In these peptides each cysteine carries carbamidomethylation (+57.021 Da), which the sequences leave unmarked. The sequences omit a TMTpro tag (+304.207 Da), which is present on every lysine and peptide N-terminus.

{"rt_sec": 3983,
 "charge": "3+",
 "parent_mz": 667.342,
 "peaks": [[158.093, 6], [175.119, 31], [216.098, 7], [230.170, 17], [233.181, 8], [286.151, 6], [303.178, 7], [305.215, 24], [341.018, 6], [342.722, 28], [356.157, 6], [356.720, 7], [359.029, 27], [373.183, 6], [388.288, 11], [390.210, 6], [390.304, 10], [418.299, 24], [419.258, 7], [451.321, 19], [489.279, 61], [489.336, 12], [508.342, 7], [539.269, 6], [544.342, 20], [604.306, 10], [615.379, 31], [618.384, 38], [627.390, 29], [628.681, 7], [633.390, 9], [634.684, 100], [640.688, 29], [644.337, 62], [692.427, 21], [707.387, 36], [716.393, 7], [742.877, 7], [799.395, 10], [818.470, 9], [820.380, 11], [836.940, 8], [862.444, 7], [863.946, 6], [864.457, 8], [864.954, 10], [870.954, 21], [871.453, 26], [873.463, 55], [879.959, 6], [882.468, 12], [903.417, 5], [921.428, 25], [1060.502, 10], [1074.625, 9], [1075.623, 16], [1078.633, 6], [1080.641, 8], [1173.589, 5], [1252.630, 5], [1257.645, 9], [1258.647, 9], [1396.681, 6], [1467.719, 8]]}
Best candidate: LAGS(+79.97)PIRTSEDVSQR
Confidence: 99%
Backbone bonds with an ion: 11 of 14 | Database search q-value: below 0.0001 | From protein: MAP kinase-activating death domain protein (MADD, Q8WXG6) | Residues: 1267-1281 | Species: Homo sapiens | Stretches of unproven order: G3-S4, P5-I6, S9-E10
Annotated peaks: 158.09 = y1-NH3, 175.12 = y1, 216.10 = int(SQ), 286.15 = y2-NH3, 303.18 = y2, 305.22 = tag ion, 373.18 = y3-NH3, 390.21 = y3, 390.30 = a1, 418.30 = b1, 489.28 = y4, 489.34 = b2, 539.27 = y9(2+), 604.31 = y5, 615.38 = b4-H3PO4, 634.68 = prec-H3PO4(3+), 644.34 = y11(2+), 707.39 = b11-H3PO4(2+), 742.88 = y14-H3PO4(2+), 820.38 = y7, 903.42 = y8-H2O, 921.43 = y8, 1060.50 = y9-NH3, 1173.59 = y10-NH3

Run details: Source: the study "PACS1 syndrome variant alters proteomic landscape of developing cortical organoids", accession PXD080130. Species sampled: Homo sapiens. The sample: material: cortical organoids. Digestion of the proteins employed trypsin. Peptides were fragmented with HCD and the spectra were recorded on Orbitrap Fusion Lumos.